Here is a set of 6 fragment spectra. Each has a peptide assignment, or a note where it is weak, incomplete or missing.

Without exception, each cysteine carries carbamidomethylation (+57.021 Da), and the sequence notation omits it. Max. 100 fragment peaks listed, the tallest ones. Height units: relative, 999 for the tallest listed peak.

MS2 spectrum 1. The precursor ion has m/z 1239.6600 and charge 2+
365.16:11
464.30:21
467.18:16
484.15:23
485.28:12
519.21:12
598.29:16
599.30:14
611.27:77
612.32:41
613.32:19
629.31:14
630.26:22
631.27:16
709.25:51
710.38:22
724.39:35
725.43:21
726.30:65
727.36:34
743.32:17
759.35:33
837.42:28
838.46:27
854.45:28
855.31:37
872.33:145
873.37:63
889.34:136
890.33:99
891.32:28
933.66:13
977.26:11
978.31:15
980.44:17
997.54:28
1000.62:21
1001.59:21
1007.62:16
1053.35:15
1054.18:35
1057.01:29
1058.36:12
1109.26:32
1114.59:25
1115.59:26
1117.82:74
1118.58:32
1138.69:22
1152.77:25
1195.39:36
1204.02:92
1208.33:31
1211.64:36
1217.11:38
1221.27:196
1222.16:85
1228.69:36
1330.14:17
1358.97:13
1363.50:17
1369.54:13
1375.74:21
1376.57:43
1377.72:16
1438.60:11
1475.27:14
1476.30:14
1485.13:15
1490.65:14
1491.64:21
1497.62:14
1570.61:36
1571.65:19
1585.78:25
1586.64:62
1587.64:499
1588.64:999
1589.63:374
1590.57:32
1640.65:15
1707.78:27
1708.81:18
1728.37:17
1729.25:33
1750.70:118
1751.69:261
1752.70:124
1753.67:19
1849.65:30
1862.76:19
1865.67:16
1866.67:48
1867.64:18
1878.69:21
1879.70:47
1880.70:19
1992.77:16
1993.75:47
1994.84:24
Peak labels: 484.15 [b4]; 889.34 [b7 +NQY]; 872.33 [b7-NH3]; 873.37 [b7-NH3 M+1]; 890.33 [b7 M+1]
Top candidate: LEQLNQYPDFNNYLIFVLTK(+6)
Est. probability: 98%

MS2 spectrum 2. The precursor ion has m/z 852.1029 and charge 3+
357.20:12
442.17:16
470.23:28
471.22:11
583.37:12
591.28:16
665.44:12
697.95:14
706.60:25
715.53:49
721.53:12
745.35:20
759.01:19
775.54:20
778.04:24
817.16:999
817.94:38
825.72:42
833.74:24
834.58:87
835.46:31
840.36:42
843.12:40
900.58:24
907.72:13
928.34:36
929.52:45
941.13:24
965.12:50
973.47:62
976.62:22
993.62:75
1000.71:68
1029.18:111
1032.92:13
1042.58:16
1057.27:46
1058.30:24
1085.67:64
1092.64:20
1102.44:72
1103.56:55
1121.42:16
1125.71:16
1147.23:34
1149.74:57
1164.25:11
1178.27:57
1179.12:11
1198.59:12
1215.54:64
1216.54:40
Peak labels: none made
Top candidate: not identified

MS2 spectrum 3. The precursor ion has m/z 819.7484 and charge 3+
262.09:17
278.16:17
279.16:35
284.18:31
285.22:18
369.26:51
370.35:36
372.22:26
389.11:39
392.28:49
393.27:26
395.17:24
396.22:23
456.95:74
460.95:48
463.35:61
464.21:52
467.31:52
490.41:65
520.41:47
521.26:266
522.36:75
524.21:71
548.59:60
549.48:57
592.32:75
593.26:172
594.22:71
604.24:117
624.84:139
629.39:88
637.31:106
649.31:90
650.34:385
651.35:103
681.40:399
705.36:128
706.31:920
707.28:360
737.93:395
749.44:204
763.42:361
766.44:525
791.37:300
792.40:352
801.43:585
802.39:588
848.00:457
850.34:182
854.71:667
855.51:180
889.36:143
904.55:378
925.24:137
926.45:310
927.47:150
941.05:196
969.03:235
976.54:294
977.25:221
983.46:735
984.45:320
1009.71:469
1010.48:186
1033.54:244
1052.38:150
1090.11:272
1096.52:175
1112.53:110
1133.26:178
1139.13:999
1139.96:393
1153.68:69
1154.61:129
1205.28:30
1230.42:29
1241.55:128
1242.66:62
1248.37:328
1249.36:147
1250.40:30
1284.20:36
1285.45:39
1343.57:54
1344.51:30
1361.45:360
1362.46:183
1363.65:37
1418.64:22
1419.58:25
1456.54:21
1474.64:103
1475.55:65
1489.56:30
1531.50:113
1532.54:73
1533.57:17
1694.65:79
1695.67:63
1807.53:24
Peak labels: 279.16 [y2 +QK(+4)]; 392.28 [y3 +L]; 521.26 [y4 +E]; 650.34 [y5 +E]; 763.42 [y6 +L]; 926.45 [y7 +Y]; 983.46 [y8 +G]; 1096.52 [y9 +L]; 604.24 [b6]; 889.36 [b9 +DVA]; 1248.37 [b12 +DED]; 624.84 [b12 2+]; 1361.45 [b13 +I]; 681.40 [b13 2+]; 1474.64 [b14 +L]; 737.93 [b14 2+]; 766.44 [b15 2+ +G]; 1694.65 [b16 +Y]; 848.00 [b16 2+]; 904.55 [b17 2+ +L]; 969.03 [b18 2+ +E]; 1033.54 [b19 2+ +E]; 1090.11 [b20 2+ +L]; 262.09 [y2-NH3]; 1230.42 [b12-H2O]; 1343.57 [b13-H2O]; 522.36 [y4 M+1]; 651.35 [y5 M+1]; 984.45 [y8 M+1]; 1249.36 [b12 M+1]; 1362.46 [b13 M+1]; 1475.55 [b14 M+1]; 1695.67 [b16 M+1]
Top candidate: VGQTAFDVADEDILGYLEELQK(+4)
Est. probability: 99%

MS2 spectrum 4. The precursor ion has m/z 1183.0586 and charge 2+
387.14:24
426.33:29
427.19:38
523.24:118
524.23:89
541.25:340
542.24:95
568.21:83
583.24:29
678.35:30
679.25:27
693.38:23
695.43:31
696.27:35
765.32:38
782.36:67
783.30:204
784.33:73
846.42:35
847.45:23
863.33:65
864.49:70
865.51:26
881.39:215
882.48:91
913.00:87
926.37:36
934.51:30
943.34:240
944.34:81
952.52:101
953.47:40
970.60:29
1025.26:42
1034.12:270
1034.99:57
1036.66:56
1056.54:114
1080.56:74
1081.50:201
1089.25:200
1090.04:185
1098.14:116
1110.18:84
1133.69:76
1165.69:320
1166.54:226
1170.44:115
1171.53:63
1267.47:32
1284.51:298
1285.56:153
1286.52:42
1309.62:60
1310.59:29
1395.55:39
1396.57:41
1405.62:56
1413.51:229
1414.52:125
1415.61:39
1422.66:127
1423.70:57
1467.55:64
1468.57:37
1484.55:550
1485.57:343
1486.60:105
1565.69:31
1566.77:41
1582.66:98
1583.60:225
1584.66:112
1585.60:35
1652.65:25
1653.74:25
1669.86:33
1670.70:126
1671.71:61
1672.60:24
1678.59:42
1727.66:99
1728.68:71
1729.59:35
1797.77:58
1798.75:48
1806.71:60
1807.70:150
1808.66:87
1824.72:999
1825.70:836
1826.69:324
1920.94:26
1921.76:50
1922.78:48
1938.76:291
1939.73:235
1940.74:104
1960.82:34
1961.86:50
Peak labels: 568.21 [y4]; 696.27 [y5 +Q]; 783.30 [y6 +S]; 943.34 [y7 +C]; 1056.54 [y8 +L]; 1170.44 [y9 +N]; 1284.51 [y10 +N]; 1413.51 [y11 +E]; 1484.55 [y12 +A]; 1583.60 [y13 +V]; 1670.70 [y14 +S]; 1727.66 [y15 +G]; 1824.72 [y16 +P]; 913.00 [y16 2+]; 1938.76 [y17 +N]; 1034.12 [y18 2+ +K]; 1098.14 [y19 2+ +Q]; 427.19 [b4]; 541.25 [b5 +N]; 695.43 [b7 +PG]; 782.36 [b8 +S]; 881.39 [b9 +V]; 952.52 [b10 +A]; 1081.50 [b11 +E]; 1309.62 [b13 +NN]; 1422.66 [b14 +L]; 1582.66 [b15 +C]; 1669.86 [b16 +S]; 1797.77 [b17 +Q]; 1960.82 [b18 +Y]; 1110.18 [b20 2+ +EE]; 387.14 [y3-H2O]; 926.37 [y7-NH3]; 1267.47 [y10-NH3]; 1395.55 [y11-H2O]; 1396.57 [y11-NH3]; 1467.55 [y12-NH3]; 1806.71 [y16-H2O]; 1807.70 [y16-NH3]; 1921.76 [y17-NH3]; 523.24 [b5-H2O]; 863.33 [b9-H2O]; 934.51 [b10-H2O]; 1405.62 [b14-NH3]; 542.24 [b5 M+1]; 784.33 [y6 M+1]; 882.48 [b9 M+1]; 944.34 [y7 M+1]; 953.47 [b10 M+1]; 1171.53 [y9 M+1]; 1285.56 [y10 M+1]; 1310.59 [b13 M+1]; 1414.52 [y11 M+1]; 1423.70 [b14 M+1]; 1468.57 [y12-NH3 M+1]; 1485.57 [y12 M+1]; 1584.66 [y13 M+1]; 1671.71 [y14 M+1]; 1728.68 [y15 M+1]; 1798.75 [b17 M+1]; 1808.66 [y16-NH3 M+1]; 1825.70 [y16 M+1]; 1922.78 [y17-NH3 M+1]; 1939.73 [y17 M+1]; 1961.86 [b18 M+1]
Top candidate: VAQKNPGSVAENNLCSQYEEK
Est. probability: 99%

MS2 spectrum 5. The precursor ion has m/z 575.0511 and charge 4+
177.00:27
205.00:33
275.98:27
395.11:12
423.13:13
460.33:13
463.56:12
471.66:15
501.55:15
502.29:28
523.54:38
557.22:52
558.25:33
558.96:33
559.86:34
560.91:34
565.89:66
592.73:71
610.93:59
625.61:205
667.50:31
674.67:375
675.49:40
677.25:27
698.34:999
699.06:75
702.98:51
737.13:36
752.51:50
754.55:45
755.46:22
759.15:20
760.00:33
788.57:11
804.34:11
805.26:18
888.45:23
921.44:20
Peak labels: none made
Top candidate: none found

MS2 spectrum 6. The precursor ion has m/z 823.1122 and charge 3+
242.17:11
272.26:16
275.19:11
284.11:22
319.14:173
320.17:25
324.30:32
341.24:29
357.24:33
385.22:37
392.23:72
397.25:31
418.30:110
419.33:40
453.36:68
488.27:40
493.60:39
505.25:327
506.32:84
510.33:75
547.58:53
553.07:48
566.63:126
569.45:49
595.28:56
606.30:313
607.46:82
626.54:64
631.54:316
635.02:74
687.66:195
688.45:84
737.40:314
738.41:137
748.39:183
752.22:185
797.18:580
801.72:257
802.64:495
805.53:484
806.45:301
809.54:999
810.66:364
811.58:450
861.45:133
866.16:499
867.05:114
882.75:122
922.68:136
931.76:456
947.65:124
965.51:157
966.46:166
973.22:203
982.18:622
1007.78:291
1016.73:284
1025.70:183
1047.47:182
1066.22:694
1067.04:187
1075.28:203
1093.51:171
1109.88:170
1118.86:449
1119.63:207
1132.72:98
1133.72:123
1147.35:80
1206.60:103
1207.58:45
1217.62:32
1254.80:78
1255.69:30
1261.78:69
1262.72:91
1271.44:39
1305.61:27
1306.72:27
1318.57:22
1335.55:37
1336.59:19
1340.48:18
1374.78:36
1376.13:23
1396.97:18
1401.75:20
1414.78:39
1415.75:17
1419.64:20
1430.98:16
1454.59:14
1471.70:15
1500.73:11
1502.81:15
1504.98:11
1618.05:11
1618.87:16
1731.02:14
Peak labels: 319.14 [y3 +SGR]; 418.30 [y4 +V]; 505.25 [y5 +S]; 606.30 [y6 +T]; 737.40 [y7 +M]; 965.51 [y9 +DI]; 1093.51 [y10 +Q]; 1206.60 [y11 +L]; 1335.55 [y12 +E]; 397.25 [b3 +(+26)-TLR]; 510.33 [b9 2+]; 1132.72 [b10 +L]; 1261.78 [b11 +E]; 631.54 [b11 2+]; 1374.78 [b12 +L]; 1502.81 [b13 +Q]; 752.22 [b13 2+]; 1731.02 [b15 +DI]; 866.16 [b15 2+]; 931.76 [b16 2+ +M]; 982.18 [b17 2+ +T]; 1025.70 [b18 2+ +S]; 1075.28 [b19 2+ +V]; 1118.86 [b20 2+ +S]; 1147.35 [b21 2+ +G]; 488.27 [y5-NH3]; 1318.57 [y12-NH3]; 922.68 [b16-H2O 2+]; 973.22 [b17-H2O 2+]; 1016.73 [b18-H2O 2+]; 1066.22 [b19-H2O 2+]; 1109.88 [b20-H2O 2+]; 809.54 [b7 or b14 2+]; 419.33 [y4 M+1]; 506.32 [y5 M+1]; 607.46 [y6 M+1]; 738.41 [y7 M+1]; 1207.58 [y11 M+1]; 1336.59 [y12 M+1]
Top candidate: (+26)-TLRDPSLPLLELQDIMTSVSGR
Est. probability: 80%
Close rivals: other - 20%

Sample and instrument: The material is from Homo sapiens. The proteins had been digested by trypsin. The instrument was LTQ Orbitrap Velos. Fragment tolerance: 0.5 m/z.